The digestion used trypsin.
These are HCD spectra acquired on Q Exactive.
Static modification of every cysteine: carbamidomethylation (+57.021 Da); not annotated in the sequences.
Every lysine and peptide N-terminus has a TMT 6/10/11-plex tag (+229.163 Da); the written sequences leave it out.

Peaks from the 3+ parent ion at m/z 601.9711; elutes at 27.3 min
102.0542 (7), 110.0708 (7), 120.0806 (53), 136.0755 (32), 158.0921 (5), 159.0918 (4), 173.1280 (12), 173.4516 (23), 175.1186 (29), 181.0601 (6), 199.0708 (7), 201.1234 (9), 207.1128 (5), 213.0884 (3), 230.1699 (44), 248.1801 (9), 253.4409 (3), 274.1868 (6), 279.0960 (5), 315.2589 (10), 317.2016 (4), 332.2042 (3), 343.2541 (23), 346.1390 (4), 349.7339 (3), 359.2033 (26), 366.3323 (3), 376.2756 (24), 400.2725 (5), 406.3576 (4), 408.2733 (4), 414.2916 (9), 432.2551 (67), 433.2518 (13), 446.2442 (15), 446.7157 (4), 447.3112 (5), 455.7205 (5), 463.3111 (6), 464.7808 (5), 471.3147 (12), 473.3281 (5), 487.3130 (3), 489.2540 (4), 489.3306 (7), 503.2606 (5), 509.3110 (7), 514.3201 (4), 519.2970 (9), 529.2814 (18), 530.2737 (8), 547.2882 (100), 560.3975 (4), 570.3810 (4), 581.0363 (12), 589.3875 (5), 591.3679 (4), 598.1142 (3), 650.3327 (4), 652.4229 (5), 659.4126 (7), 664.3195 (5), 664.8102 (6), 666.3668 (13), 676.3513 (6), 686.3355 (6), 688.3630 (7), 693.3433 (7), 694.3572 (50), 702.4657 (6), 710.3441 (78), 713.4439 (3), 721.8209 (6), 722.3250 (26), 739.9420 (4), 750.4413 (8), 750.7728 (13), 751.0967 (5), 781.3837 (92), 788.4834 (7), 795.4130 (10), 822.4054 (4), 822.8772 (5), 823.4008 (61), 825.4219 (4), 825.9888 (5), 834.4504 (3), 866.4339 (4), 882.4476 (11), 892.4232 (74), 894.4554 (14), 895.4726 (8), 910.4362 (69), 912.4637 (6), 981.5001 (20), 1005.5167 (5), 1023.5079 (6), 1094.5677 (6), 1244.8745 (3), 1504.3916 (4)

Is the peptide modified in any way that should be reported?
None to report.

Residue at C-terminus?
R = arginine.

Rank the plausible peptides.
{"SETFESLAYDGTVR": "99%"}

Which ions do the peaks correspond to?
102.0542 (Imm-E), 120.0806 (Imm-F), 136.0755 (Imm-Y), 158.0921 (y1-NH3), 173.1280 (int SL-CO), 175.1186 (y1), 201.1234 (int SL), 230.1699 (cleaved tag), 274.1868 (y2), 279.0960 (int YD), 317.2016 (b1), 432.2551 (y4), 446.2442 (b2), 519.2970 (a3), 529.2814 (b3-H2O), 547.2882 (b3), 666.3668 (a4), 676.3513 (b4-H2O), 694.3572 (b4), 710.3441 (y6), 781.3837 (y7), 823.4008 (b5), 892.4232 (b6-H2O), 894.4554 (y8), 910.4362 (b6), 981.5001 (y9), 1005.5167 (b7-H2O), 1023.5079 (b7), 1094.5677 (b8)

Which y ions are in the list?
y1, y2, y4, y6, y7, y8 and y9.